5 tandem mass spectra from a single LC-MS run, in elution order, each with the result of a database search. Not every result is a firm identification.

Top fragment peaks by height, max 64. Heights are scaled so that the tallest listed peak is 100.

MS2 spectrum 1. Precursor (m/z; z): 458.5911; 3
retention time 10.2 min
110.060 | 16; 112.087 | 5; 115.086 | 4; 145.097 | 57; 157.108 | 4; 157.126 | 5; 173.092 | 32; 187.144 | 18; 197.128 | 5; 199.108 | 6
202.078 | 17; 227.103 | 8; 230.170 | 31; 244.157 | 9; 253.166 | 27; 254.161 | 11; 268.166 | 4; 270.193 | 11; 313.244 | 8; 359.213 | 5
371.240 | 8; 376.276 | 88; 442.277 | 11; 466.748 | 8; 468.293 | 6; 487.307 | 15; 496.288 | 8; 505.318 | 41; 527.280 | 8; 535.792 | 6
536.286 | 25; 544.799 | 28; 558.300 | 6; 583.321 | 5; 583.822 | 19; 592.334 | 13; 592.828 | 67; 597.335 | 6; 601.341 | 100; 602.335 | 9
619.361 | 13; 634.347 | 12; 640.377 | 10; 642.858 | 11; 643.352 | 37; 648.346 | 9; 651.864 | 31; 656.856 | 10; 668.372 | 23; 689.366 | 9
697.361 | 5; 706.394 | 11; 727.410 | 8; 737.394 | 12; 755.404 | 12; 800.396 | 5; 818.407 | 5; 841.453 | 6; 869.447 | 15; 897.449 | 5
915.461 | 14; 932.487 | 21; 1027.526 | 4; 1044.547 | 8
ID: ATIRPESNEK(tmt)
Assignment confidence: 0.99
Close rivals: none
Mods: a TMT 6/10/11-plex tag on K10
Error: +0.1 ppm
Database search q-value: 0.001
Observed mass: 1372.751 Da
Fragment annotation:
110.060 | 16 = ?; 112.087 | 5 = Imm-R-NH3; 115.086 | 4 = ?; 145.097 | 57 = a2; 157.108 | 4 = ?; 157.126 | 5 = ?; 173.092 | 32 = b2; 187.144 | 18 = ?; 197.128 | 5 = ?; 199.108 | 6 = int(PE-CO)
202.078 | 17 = ?; 227.103 | 8 = int(PE); 230.170 | 31 = cleaved tag; 244.157 | 9 = y2-H2O++; 253.166 | 27 = y2++; 254.161 | 11 = int(RP); 268.166 | 4 = b3-H2O; 270.193 | 11 = int(IR); 313.244 | 8 = ?; 359.213 | 5 = ?
371.240 | 8 = int(TIR); 376.276 | 88 = y1; 442.277 | 11 = b4; 466.748 | 8 = y6++; 468.293 | 6 = int(TIRP); 487.307 | 15 = y2-H2O; 496.288 | 8 = int(IRPE); 505.318 | 41 = y2; 527.280 | 8 = ?; 535.792 | 6 = y7-H2O++
536.286 | 25 = y7-NH3++; 544.799 | 28 = y7++; 558.300 | 6 = ?; 583.321 | 5 = ?; 583.822 | 19 = ?; 592.334 | 13 = y8-H2O++; 592.828 | 67 = y8-NH3++; 597.335 | 6 = ?; 601.341 | 100 = y8++; 602.335 | 9 = y3-NH3
619.361 | 13 = y3; 634.347 | 12 = ?; 640.377 | 10 = a6; 642.858 | 11 = y9-H2O++; 643.352 | 37 = y9-NH3++; 648.346 | 9 = ?; 651.864 | 31 = y9++; 656.856 | 10 = ?; 668.372 | 23 = b6; 689.366 | 9 = y4-NH3
697.361 | 5 = ?; 706.394 | 11 = y4; 727.410 | 8 = a7; 737.394 | 12 = b7-H2O; 755.404 | 12 = b7; 800.396 | 5 = ?; 818.407 | 5 = y5-NH3; 841.453 | 6 = a8; 869.447 | 15 = b8; 897.449 | 5 = ?
915.461 | 14 = y6-NH3; 932.487 | 21 = y6; 1027.526 | 4 = ?; 1044.547 | 8 = ?

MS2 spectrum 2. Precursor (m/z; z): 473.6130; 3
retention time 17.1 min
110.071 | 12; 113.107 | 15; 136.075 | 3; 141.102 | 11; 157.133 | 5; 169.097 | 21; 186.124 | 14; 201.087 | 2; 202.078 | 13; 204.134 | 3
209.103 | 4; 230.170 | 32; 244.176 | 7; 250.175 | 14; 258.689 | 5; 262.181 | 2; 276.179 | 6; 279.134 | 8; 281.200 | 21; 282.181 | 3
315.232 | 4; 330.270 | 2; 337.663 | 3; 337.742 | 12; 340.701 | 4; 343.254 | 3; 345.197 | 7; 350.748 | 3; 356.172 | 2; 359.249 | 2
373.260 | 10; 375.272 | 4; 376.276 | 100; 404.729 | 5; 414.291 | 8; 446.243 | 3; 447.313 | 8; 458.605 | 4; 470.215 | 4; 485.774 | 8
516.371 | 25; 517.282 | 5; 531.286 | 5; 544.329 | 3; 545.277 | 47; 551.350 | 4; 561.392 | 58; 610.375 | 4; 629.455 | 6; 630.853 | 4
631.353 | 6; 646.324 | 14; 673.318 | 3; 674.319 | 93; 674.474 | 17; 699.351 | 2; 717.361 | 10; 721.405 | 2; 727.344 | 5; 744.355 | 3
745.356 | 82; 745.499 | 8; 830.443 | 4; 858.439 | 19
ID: (tmt)-LAHEQYAK(tmt) as its M+1 isotope
Assignment confidence: 0.99
Close rivals: none
Mods: a TMT 6/10/11-plex tag on the N-terminus and a TMT 6/10/11-plex tag on K8
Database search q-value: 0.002
Observed mass: 1417.817 Da (M+1 peak)
Fragment annotation:
110.071 | 12 = Imm-H; 113.107 | 15 = ?; 136.075 | 3 = Imm-Y; 141.102 | 11 = ?; 157.133 | 5 = ?; 169.097 | 21 = ?; 186.124 | 14 = ?; 201.087 | 2 = ?; 202.078 | 13 = ?; 204.134 | 3 = ?
209.103 | 4 = ?; 230.170 | 32 = cleaved tag; 244.176 | 7 = ?; 250.175 | 14 = ?; 258.689 | 5 = ?; 262.181 | 2 = ?; 276.179 | 6 = b3++; 279.134 | 8 = ?; 281.200 | 21 = ?; 282.181 | 3 = ?
315.232 | 4 = ?; 330.270 | 2 = ?; 337.663 | 3 = ?; 337.742 | 12 = ?; 340.701 | 4 = b4++; 343.254 | 3 = b1; 345.197 | 7 = ?; 350.748 | 3 = ?; 356.172 | 2 = ?; 359.249 | 2 = y1-NH3
373.260 | 10 = ?; 375.272 | 4 = ?; 376.276 | 100 = y1; 404.729 | 5 = b5++; 414.291 | 8 = b2; 446.243 | 3 = ?; 447.313 | 8 = y2; 458.605 | 4 = ?; 470.215 | 4 = ?; 485.774 | 8 = ?
516.371 | 25 = ?; 517.282 | 5 = ?; 531.286 | 5 = ?; 544.329 | 3 = ?; 545.277 | 47 = ?; 551.350 | 4 = b3; 561.392 | 58 = ?; 610.375 | 4 = y3; 629.455 | 6 = ?; 630.853 | 4 = ?
631.353 | 6 = ?; 646.324 | 14 = ?; 673.318 | 3 = ?; 674.319 | 93 = ?; 674.474 | 17 = ?; 699.351 | 2 = ?; 717.361 | 10 = ?; 721.405 | 2 = y4-NH3; 727.344 | 5 = ?; 744.355 | 3 = ?
745.356 | 82 = ?; 745.499 | 8 = ?; 830.443 | 4 = ?; 858.439 | 19 = ?

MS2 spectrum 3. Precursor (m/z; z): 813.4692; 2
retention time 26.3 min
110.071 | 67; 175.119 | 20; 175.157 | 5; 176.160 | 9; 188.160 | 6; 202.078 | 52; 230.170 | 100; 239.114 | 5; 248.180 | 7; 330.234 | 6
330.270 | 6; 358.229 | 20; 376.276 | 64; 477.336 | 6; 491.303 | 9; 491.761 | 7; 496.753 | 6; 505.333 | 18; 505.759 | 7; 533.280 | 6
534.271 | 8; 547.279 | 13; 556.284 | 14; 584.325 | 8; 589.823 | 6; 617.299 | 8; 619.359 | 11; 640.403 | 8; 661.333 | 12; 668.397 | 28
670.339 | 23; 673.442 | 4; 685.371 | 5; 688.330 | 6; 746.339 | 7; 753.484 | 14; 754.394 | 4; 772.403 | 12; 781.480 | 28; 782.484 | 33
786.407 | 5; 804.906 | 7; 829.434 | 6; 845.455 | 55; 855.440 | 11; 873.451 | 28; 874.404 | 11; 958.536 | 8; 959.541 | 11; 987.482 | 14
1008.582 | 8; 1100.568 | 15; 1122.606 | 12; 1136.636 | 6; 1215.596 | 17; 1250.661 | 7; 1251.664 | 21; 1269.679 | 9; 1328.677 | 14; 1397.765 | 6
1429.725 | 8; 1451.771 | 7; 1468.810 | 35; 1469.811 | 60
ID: K(tmt)FYLPEQDK(tmt)
Assignment confidence: 0.80
Close rivals: none
Observed mass: 1624.924 Da
Fragment annotation:
110.071 | 67 = ?; 175.119 | 20 = ?; 175.157 | 5 = ?; 176.160 | 9 = ?; 188.160 | 6 = ?; 202.078 | 52 = ?; 230.170 | 100 = cleaved tag; 239.114 | 5 = ?; 248.180 | 7 = ?; 330.234 | 6 = ?
330.270 | 6 = a1; 358.229 | 20 = ?; 376.276 | 64 = y1; 477.336 | 6 = a2; 491.303 | 9 = y2; 491.761 | 7 = ?; 496.753 | 6 = ?; 505.333 | 18 = b2; 505.759 | 7 = ?; 533.280 | 6 = ?
534.271 | 8 = ?; 547.279 | 13 = ?; 556.284 | 14 = ?; 584.325 | 8 = ?; 589.823 | 6 = ?; 617.299 | 8 = ?; 619.359 | 11 = y3; 640.403 | 8 = a3; 661.333 | 12 = ?; 668.397 | 28 = b3
670.339 | 23 = ?; 673.442 | 4 = ?; 685.371 | 5 = ?; 688.330 | 6 = ?; 746.339 | 7 = ?; 753.484 | 14 = a4; 754.394 | 4 = ?; 772.403 | 12 = ?; 781.480 | 28 = b4; 782.484 | 33 = ?
786.407 | 5 = ?; 804.906 | 7 = ?; 829.434 | 6 = ?; 845.455 | 55 = y5; 855.440 | 11 = ?; 873.451 | 28 = ?; 874.404 | 11 = ?; 958.536 | 8 = y6; 959.541 | 11 = ?; 987.482 | 14 = ?
1008.582 | 8 = ?; 1100.568 | 15 = ?; 1122.606 | 12 = ?; 1136.636 | 6 = ?; 1215.596 | 17 = ?; 1250.661 | 7 = b8; 1251.664 | 21 = ?; 1269.679 | 9 = ?; 1328.677 | 14 = ?; 1397.765 | 6 = ?
1429.725 | 8 = ?; 1451.771 | 7 = ?; 1468.810 | 35 = ?; 1469.811 | 60 = ?

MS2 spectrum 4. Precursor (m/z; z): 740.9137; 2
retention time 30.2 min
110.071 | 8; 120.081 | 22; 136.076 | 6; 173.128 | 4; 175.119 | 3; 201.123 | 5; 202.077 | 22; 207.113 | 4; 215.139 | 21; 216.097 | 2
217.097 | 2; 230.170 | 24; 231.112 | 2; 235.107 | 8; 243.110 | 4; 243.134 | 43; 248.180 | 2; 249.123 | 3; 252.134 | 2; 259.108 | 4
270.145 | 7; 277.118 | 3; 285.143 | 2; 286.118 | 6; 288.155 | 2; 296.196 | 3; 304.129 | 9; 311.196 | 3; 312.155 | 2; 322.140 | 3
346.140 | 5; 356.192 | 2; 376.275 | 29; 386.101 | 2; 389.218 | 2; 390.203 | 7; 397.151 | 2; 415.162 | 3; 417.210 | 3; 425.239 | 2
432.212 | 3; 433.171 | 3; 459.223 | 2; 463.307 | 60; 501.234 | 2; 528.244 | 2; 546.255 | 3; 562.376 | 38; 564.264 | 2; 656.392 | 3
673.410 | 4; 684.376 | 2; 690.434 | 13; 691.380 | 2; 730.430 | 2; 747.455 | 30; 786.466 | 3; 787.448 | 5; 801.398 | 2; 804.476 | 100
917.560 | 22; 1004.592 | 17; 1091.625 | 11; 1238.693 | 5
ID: LEFSSLGGQVSK(tmt)
Assignment confidence: 0.99
Close rivals: none
Mods: a TMT 6/10/11-plex tag on K12
Error: -0.5 ppm
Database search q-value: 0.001
Observed mass: 1479.813 Da
Fragment annotation:
110.071 | 8 = ?; 120.081 | 22 = Imm-F; 136.076 | 6 = ?; 173.128 | 4 = int(SL-CO); 175.119 | 3 = ?; 201.123 | 5 = int(SL); 202.077 | 22 = ?; 207.113 | 4 = int(FS-CO); 215.139 | 21 = a2; 216.097 | 2 = ?
217.097 | 2 = int(FS-H2O); 230.170 | 24 = cleaved tag; 231.112 | 2 = ?; 235.107 | 8 = int(FS); 243.110 | 4 = int(GGQ); 243.134 | 43 = b2; 248.180 | 2 = ?; 249.123 | 3 = int(EF-CO); 252.134 | 2 = ?; 259.108 | 4 = int(EF-H2O)
270.145 | 7 = int(SSL-H2O); 277.118 | 3 = int(EF); 285.143 | 2 = ?; 286.118 | 6 = ?; 288.155 | 2 = int(SSL); 296.196 | 3 = ?; 304.129 | 9 = int(FSS-H2O); 311.196 | 3 = ?; 312.155 | 2 = ?; 322.140 | 3 = int(FSS)
346.140 | 5 = ?; 356.192 | 2 = int(LGGQ); 376.275 | 29 = y1; 386.101 | 2 = ?; 389.218 | 2 = ?; 390.203 | 7 = b3; 397.151 | 2 = ?; 415.162 | 3 = ?; 417.210 | 3 = ?; 425.239 | 2 = ?
432.212 | 3 = ?; 433.171 | 3 = ?; 459.223 | 2 = b4-H2O; 463.307 | 60 = y2; 501.234 | 2 = ?; 528.244 | 2 = ?; 546.255 | 3 = b5-H2O; 562.376 | 38 = y3; 564.264 | 2 = b5; 656.392 | 3 = ?
673.410 | 4 = y4-NH3; 684.376 | 2 = y11++; 690.434 | 13 = y4; 691.380 | 2 = ?; 730.430 | 2 = y5-NH3; 747.455 | 30 = y5; 786.466 | 3 = y6-H2O; 787.448 | 5 = y6-NH3; 801.398 | 2 = ?; 804.476 | 100 = y6
917.560 | 22 = y7; 1004.592 | 17 = y8; 1091.625 | 11 = y9; 1238.693 | 5 = y10

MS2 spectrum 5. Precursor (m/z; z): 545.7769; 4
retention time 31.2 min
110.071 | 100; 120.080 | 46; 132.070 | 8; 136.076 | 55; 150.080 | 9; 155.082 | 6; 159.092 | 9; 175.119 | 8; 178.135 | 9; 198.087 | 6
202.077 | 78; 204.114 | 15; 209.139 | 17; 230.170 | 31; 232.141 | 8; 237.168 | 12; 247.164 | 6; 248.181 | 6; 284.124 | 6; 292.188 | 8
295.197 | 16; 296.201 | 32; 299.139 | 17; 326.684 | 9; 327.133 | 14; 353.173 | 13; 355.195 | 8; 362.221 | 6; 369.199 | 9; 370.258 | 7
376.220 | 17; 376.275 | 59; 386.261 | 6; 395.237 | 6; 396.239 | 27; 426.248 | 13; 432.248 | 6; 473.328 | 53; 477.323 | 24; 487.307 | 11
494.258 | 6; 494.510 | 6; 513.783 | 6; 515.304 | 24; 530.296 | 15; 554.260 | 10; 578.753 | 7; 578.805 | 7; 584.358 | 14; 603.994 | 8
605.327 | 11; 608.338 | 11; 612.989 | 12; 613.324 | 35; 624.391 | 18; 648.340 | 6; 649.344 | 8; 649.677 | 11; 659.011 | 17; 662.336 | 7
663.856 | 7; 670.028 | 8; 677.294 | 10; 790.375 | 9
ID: (tmt)-HMYEYSDN(deam)TALFTK(tmt) as its M+1 isotope
Assignment confidence: 0.40
Close rivals: none
Observed mass: 2179.078 Da (M+1 peak)
Fragment annotation:
110.071 | 100 = Imm-H; 120.080 | 46 = Imm-F; 132.070 | 8 = ?; 136.076 | 55 = Imm-Y; 150.080 | 9 = ?; 155.082 | 6 = ?; 159.092 | 9 = ?; 175.119 | 8 = ?; 178.135 | 9 = ?; 198.087 | 6 = ?
202.077 | 78 = ?; 204.114 | 15 = ?; 209.139 | 17 = ?; 230.170 | 31 = cleaved tag; 232.141 | 8 = ?; 237.168 | 12 = ?; 247.164 | 6 = ?; 248.181 | 6 = ?; 284.124 | 6 = ?; 292.188 | 8 = ?
295.197 | 16 = ?; 296.201 | 32 = ?; 299.139 | 17 = ?; 326.684 | 9 = ?; 327.133 | 14 = ?; 353.173 | 13 = ?; 355.195 | 8 = ?; 362.221 | 6 = ?; 369.199 | 9 = ?; 370.258 | 7 = ?
376.220 | 17 = ?; 376.275 | 59 = y1; 386.261 | 6 = ?; 395.237 | 6 = ?; 396.239 | 27 = ?; 426.248 | 13 = ?; 432.248 | 6 = ?; 473.328 | 53 = ?; 477.323 | 24 = y2; 487.307 | 11 = ?
494.258 | 6 = ?; 494.510 | 6 = ?; 513.783 | 6 = ?; 515.304 | 24 = ?; 530.296 | 15 = ?; 554.260 | 10 = ?; 578.753 | 7 = ?; 578.805 | 7 = ?; 584.358 | 14 = ?; 603.994 | 8 = ?
605.327 | 11 = ?; 608.338 | 11 = ?; 612.989 | 12 = ?; 613.324 | 35 = ?; 624.391 | 18 = y3; 648.340 | 6 = ?; 649.344 | 8 = ?; 649.677 | 11 = ?; 659.011 | 17 = ?; 662.336 | 7 = ?
663.856 | 7 = ?; 670.028 | 8 = ?; 677.294 | 10 = b9-H2O++; 790.375 | 9 = b4

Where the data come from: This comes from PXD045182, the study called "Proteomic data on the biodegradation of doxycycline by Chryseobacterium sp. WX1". Species sampled: Chryseobacterium sp. P567. Proteins were subjected to digestion with trypsin. For these measurements the instrument was Orbitrap Exploris 480 and fragmentation was done by HCD.